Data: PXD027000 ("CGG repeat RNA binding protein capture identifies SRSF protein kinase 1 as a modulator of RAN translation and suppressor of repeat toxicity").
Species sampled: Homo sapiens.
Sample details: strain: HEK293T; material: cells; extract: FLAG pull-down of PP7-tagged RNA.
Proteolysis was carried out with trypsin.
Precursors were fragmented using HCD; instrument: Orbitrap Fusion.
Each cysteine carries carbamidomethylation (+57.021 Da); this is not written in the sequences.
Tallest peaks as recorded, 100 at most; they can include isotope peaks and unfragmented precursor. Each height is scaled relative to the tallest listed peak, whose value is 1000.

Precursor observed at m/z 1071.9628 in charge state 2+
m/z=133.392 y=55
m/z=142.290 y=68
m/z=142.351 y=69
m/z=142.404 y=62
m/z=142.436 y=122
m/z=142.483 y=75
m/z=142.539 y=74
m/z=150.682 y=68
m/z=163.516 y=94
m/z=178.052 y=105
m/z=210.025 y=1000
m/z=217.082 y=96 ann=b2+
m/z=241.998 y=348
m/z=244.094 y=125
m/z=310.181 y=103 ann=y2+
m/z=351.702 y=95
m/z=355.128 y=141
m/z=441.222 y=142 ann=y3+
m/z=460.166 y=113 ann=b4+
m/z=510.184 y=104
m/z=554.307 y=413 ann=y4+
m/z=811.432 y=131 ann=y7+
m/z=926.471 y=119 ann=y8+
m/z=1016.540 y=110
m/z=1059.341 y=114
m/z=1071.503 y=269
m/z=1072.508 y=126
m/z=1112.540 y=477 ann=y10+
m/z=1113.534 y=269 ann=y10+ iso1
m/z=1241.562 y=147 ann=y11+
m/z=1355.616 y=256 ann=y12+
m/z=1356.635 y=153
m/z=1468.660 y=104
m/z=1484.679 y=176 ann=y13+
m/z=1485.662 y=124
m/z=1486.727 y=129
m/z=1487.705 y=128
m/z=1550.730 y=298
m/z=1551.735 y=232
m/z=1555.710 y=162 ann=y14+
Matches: {"SEQDQAENEGEDSAVLMER[Label:13C(6)]": "99%"}
Precursor error: -0.2 ppm
Intensity explained: 37%
Bond coverage: 12 of 18
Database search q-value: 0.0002
Order not fixed by the main ion series: S1-E2, Q3-D4, G10-E11, S13-V15, E18-R19